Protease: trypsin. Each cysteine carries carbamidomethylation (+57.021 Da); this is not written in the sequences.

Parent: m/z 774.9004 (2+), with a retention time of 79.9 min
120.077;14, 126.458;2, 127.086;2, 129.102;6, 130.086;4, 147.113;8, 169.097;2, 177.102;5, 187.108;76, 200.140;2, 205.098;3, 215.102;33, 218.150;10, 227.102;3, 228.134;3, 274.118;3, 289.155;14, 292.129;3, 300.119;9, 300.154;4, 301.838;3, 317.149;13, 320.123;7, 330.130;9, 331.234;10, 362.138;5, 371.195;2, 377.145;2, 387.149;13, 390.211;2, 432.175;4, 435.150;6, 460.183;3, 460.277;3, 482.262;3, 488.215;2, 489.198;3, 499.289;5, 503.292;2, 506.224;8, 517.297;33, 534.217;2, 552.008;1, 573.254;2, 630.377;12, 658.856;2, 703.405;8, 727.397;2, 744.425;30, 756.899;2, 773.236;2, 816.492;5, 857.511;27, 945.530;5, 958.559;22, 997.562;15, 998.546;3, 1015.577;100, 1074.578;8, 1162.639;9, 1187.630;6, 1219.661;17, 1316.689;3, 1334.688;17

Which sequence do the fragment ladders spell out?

The precursor ion at m/z 774.9004 carries charge 2+, so its neutral mass is 1547.786 Da.

y series, read from the C-terminus, beginning at water plus a proton (19.018):
y1 147.113: +128.095 = K
y2 218.150: +71.037 = A
y3 331.234: +113.084 = L/I
y4 460.277: +129.043 = E
y5 517.297: +57.020 = G
y6 630.377: +113.080 = L/I
y7 744.425: +114.048 = N
y8 857.511: +113.086 = L/I
y9 958.559: +101.048 = T
y10 1015.577: +57.018 = G
y11 1162.639: +147.062 = F
y12 1219.661: +57.022 = G
y13 1334.688: +115.027 = D
The whole peptide (MH+) lies 214.11 above the last y ion, matching a mass that would fit D + V

b series (read from the N-terminus; start 1.007, a proton):
b2 215.102: +214.095 = a mass that would fit D + V
b3 330.130: +115.028 = D
b4 387.149: +57.019 = G
b5 534.217: +147.068 = F

That gives [214.095 Da]DGFGTLNLGELAK; these steps do not settle the rest. L stands for leucine or isoleucine, which have the same mass.

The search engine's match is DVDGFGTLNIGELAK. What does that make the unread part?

214.095 = DV (calculated 214.095)
Total: 1547.783 Da calculated, 1547.786 Da from the precursor.

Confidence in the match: 99%
Ion assignments: [(129.10, "y1-H2O"), (130.09, "y1-NH3"), (147.11, "y1"), (177.10, "internal-GF-CO"), (187.11, "a2"), (200.14, "y2-H2O"), (205.10, "internal-GF"), (215.10, "b2"), (218.15, "y2"), (228.13, "internal-LN"), (300.15, "internal-IGE"), (320.12, "internal-DGF"), (330.13, "b3"), (331.23, "y3"), (371.20, "internal-GELA"), (377.15, "internal-DGFG"), (387.15, "b4"), (460.28, "y4"), (499.29, "y5-H2O"), (506.22, "a5"), (517.30, "y5"), (534.22, "b5"), (630.38, "y6"), (658.86, "y13-H2O 2+"), (727.40, "y7-NH3"), (744.43, "y7"), (857.51, "y8"), (958.56, "y9"), (997.56, "y10-H2O"), (998.55, "y10-NH3"), (1015.58, "y10"), (1162.64, "y11"), (1219.66, "y12"), (1316.69, "y13-H2O"), (1334.69, "y13")]